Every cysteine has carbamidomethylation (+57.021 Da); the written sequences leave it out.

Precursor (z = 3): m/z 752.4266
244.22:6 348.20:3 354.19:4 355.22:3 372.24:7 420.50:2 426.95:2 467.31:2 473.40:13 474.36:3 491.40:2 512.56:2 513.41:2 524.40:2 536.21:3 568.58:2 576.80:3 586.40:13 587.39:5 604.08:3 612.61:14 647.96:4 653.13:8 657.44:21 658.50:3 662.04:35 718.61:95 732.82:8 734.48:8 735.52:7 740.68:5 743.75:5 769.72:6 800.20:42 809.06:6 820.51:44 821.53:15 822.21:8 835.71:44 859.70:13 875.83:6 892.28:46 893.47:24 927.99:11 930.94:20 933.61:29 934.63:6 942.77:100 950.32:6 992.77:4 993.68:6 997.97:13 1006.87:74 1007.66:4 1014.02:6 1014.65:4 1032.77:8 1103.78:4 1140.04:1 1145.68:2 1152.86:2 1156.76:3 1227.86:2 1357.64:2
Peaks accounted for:
  244.22 y(2)
  372.24 y(3)
  473.40 y(4)
  586.40 y(5)
  657.44 y(6)
  820.51 y(7)
  933.61 y(8)
  1032.77 y(9)
  1103.78 y(10)
  576.80 b(10)++
  612.61 b(11)++
  662.04 b(12)++
  718.61 b(13)++
  800.20 b(14)++
  835.71 b(15)++
  892.28 b(16)++
  942.77 b(17)++
  1006.87 b(18)++
  1014.65 y(9)-H2O
  997.97 b(18)-H2O++ or b(18)-NH3++
  474.36 y(4) isotope
  587.39 y(5) isotope
  658.50 y(6) isotope
Best match: KKLEPQDIAEAVLYALTQPK, 99%
Modified residues: none; Protein match: NAD-dependent epimerase/dehydratase (NWMN_2375, A0A0H3KAF8); Position in protein: 200-219; Protein's organism: Staphylococcus aureus; Order not fixed by the main ion series: K1-E10, P19-K20

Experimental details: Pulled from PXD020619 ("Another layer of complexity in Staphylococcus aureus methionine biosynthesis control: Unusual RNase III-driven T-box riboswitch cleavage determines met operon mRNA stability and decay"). Source species: Staphylococcus aureus subsp. aureus str. Newman. Sample conditions: strain: Newman; material: cells; medium: chemically defined medium without methionine; treatment: methionine addition after methionine deprivation; dose: 10 mM methionine. The digesting enzyme was trypsin. Low-resolution MS/MS; allow 0.5 m/z on fragment masses.